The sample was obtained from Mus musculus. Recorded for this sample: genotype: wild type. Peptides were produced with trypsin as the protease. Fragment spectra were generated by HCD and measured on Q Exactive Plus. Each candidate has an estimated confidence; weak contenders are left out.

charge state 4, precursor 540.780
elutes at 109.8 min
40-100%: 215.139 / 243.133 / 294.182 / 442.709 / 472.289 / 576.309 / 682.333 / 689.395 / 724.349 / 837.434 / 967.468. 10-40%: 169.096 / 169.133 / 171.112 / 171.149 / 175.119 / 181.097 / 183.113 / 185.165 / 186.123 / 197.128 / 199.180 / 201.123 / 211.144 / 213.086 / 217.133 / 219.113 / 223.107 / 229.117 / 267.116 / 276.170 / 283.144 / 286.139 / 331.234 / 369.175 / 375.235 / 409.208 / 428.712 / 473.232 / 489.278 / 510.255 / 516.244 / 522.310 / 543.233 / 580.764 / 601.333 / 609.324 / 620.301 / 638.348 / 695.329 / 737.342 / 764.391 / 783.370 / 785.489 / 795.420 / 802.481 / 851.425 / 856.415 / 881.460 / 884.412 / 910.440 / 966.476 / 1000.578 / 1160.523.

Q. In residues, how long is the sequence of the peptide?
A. Peptide length = 19 residues.

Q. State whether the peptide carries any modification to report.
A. No, there is none to report.

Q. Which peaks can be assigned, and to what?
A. 175.119: y1, 276.170: y2, 375.235: y3, 489.278: y4, 576.309: y5, 689.395: y6, 802.481: y7, 1000.578: y9, 737.342: b7, 369.175: b7 2+, 884.412: b8, 442.709: b8 2+, 516.244: b9 2+, 1160.523: b10, 580.764: b10 2+, 856.415: a8

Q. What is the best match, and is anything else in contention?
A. RHQSGGNFFEPTLLSNVTR
Assignment confidence: secure, 99%

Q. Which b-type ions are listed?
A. b7, b8, b9 and b10.

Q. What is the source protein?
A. Succinate-semialdehyde dehydrogenase, mitochondrial (Aldh5a1, Q8BWF0), residues 400 to 418.